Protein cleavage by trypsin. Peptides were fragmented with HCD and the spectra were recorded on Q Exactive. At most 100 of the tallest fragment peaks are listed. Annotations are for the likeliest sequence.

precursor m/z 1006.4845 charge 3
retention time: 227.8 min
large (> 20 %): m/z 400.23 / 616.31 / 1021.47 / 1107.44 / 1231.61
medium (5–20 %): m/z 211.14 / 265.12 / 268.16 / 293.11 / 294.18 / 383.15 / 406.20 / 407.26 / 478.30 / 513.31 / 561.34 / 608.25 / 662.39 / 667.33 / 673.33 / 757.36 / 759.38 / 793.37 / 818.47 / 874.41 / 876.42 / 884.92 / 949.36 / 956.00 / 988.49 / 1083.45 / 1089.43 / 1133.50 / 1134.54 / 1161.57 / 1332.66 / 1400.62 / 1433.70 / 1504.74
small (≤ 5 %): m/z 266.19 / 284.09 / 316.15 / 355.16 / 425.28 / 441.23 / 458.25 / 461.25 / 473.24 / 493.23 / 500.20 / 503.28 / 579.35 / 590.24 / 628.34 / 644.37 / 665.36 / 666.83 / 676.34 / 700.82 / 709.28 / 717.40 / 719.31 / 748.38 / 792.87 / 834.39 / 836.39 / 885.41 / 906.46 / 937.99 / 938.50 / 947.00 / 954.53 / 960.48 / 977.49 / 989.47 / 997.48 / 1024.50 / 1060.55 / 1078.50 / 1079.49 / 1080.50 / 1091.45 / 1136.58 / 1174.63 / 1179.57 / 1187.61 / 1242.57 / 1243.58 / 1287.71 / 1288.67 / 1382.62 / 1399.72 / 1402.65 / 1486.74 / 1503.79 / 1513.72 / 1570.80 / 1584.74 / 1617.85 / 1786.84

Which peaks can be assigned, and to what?
- 400.23: y3
- 513.31: y4
- 628.34: y5
- 759.38: y6
- 874.41: y7
- 1021.47: y8
- 1231.61: y10
- 616.31: y10 2+
- 1332.66: y11
- 666.83: y11 2+
- 1433.70: y12
- 1504.74: y13
- 1617.85: y14
- 956.00: y17 2+
- 293.11: b2
- 406.20: b3
- 493.23: b4
- 608.25: b5
- 1107.44: b10
- 1400.62: b13
- 1513.72: b14
- 1584.74: b15
- 1786.84: b17
- 1486.74: y13-H2O
- 947.00: y17-H2O 2+
- 590.24: b5-H2O
- 1089.43: b10-H2O
- 1382.62: b13-H2O
- 265.12: a2
- 211.14: internal PI
- 294.18: internal PPV
- 316.15: internal LSD
- 407.26: internal PPVL
- 473.24: internal PIFD
- 478.30: internal PPVLA
- 500.20: internal PDEGT
- 579.35: internal PPVLAT
- 719.31: internal PIFDMD
- 667.33: y11 2+ 13C

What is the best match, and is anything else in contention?
- YELSDPDEGTPPVLATTPIFDMDLPQR	near certain, 99%

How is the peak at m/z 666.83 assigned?
m/z 666.83 is identified as y11 2+, representing the last 11 residues (TPIFDMDLPQR), charge 2+.

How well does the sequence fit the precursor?
Error -2.0 ppm vs. calculated m/z 1006.4865.